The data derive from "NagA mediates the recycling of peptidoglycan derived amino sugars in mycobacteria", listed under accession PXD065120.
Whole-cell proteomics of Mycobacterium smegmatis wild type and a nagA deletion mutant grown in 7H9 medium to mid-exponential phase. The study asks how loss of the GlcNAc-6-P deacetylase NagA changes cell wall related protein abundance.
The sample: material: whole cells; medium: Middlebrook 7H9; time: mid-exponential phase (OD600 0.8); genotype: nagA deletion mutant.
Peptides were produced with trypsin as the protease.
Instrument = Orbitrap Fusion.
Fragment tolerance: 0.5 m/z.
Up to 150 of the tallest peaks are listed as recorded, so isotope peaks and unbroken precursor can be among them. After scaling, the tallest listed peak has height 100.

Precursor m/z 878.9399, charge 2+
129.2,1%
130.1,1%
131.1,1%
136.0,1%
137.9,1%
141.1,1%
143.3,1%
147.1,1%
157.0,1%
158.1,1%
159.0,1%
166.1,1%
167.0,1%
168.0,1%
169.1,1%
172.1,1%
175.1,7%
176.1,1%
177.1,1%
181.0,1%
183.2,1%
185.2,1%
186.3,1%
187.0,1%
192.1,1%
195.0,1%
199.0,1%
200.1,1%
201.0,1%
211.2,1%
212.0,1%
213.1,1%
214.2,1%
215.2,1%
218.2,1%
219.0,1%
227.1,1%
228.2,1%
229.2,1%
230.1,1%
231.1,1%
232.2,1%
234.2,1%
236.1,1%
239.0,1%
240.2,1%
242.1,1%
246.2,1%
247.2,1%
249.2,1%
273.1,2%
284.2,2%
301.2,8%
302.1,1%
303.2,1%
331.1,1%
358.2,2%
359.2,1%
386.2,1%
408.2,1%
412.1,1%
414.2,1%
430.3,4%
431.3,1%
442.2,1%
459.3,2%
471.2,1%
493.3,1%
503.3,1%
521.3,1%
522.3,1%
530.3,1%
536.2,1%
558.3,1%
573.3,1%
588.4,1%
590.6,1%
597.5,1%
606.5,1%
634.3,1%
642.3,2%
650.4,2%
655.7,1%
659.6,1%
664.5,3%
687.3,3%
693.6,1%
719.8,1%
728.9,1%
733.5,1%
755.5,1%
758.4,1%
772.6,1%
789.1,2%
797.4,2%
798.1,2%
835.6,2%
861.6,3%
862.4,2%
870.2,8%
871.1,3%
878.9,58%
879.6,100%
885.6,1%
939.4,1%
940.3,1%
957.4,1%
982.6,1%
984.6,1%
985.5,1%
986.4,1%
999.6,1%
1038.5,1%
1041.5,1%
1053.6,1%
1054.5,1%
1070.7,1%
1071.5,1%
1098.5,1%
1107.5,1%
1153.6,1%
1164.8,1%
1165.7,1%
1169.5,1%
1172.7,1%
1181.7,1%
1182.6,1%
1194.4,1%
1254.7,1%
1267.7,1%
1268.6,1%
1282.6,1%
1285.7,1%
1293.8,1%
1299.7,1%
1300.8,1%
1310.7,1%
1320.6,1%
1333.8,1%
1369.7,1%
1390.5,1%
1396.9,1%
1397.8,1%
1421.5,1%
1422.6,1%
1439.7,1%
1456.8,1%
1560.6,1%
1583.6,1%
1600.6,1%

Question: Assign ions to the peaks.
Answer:
y1 +R: 175.1
y2 +R: 331.1
y4 +AG: 459.3
y5 +E: 588.4
y7 +IA: 772.6
y8 +I: 885.6
y9 +N: 999.6
y10 +A: 1070.7
y12(2+) +QE: 664.5
y13 +E: 1456.8
y13(2+): 728.9
y14(2+) +H: 797.4
b2 +YH: 301.2
b3 +E: 430.3
b4 +Q: 558.3
b5 +E: 687.3
b6 +A: 758.4
b8 +NI: 985.5
b9 +I: 1098.5
b10 +A: 1169.5
b12 +EA: 1369.7
y1-NH3: 158.1
y6-NH3: 642.3
y7-NH3: 755.5
y9-NH3: 982.6
y10-NH3: 1053.6
y11-H2O: 1181.7
y11-NH3: 1182.6
y12-NH3: 1310.7
y13-NH3: 1439.7
b2-NH3: 284.2
b3-H2O: 412.1
a2: 273.1
a4: 530.3
precursor-H2O(2+): 870.2
b3+i: 431.3
b8+i: 986.4
y10-NH3+i: 1054.5

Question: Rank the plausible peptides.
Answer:
#1 YHEQEANIIAEAGRR	high